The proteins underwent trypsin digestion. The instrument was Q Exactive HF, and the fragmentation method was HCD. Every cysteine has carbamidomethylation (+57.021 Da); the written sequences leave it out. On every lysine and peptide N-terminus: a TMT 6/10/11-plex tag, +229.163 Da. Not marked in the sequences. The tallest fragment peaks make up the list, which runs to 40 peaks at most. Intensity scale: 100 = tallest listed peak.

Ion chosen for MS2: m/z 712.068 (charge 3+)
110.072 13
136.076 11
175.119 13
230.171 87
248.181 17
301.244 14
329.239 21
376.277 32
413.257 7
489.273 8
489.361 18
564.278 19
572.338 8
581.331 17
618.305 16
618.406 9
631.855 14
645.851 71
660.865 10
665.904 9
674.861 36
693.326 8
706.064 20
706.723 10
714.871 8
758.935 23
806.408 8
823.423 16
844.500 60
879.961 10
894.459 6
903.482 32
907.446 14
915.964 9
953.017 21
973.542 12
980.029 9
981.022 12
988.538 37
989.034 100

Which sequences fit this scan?
VCEWKEPEELK (secure, 99%)

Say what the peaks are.
376.28 y1; 489.36 y2; 618.41 y3; 844.50 y5; 973.54 y6; 665.90 y7++; 903.48 y10++; 329.24 b1; 489.27 b2; 581.33 b5++; 645.85 b6++; 823.42 b9++; 879.96 b10++; 301.24 a1; 706.06 precursor-H2O+++; 230.17 tag ion

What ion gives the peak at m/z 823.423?
Assignment for m/z 823.423: b9++, i.e. the first 9 residues (VCEWKEPEE), charge 2+.

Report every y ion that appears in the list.
y1, y2, y3, y5, y6, y7 and y10.